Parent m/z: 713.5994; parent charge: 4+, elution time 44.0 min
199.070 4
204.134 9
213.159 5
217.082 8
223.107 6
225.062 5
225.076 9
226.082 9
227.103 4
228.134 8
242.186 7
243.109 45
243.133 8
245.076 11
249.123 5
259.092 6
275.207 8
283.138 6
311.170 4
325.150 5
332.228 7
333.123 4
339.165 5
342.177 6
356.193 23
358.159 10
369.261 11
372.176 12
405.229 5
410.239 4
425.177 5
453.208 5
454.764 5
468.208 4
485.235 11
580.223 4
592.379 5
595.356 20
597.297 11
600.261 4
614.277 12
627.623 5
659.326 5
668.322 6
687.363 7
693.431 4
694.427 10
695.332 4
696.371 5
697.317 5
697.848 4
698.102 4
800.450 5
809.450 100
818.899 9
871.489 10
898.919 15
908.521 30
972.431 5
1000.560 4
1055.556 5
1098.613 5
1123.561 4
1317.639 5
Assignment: LVRPEVDVM[+15.9949]C[+57.0215]TAFHDNEETFLK[+57.0215]K (35%); alternatively LVRPEVDVM[+15.9949]C[+57.0215]TAFHDNEETFLKK[+57.0215] (20%); alternatively LVRPEVDVM[+15.9949]C[+57.0215]TAFH[+57.0215]DNEETFLKK (15%)
Positional isomers that this scan does not fully resolve.
Measured neutral mass: 2850.368 Da
Marked peaks, assuming the first:
213.159	b2+
227.103	internal-PE
249.123	internal-TF
259.092	internal-EE
332.228	y2+
333.123	internal-C[+57.0215]TA
369.261	b3+
405.229	b7++
454.764	b8++
592.379	y4+
595.356	b5+
659.326	y10++
693.431	y5+
694.427	b6+
809.450	b7+
818.899	y13++
898.919	y14++
908.521	b8+
972.431	y15++
1055.556	b9+
1317.639	y10+

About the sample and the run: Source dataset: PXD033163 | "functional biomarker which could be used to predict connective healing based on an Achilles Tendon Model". The sample under study is from Homo sapiens. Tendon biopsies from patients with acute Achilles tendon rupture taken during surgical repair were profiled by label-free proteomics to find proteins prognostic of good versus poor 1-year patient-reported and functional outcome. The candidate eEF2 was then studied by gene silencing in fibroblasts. Pulverized tendon solubilized in urea/NaCl/ProteaseMAX with bead disruption, reduced, alkylated, trypsin digested overnight, C18 cleanup; C18 EASY-spray nanoLC on Ultimate 3000 with Q Exactive HF, data-dependent HCD; label-free quantification. Experimental condition: material: Achilles tendon biopsy; clinical group: acute Achilles tendon rupture; method: C18 nanoLC, Q Exactive HF, data-dependent HCD. Cleaved with trypsin. The technique used to fragment the peptides was HCD.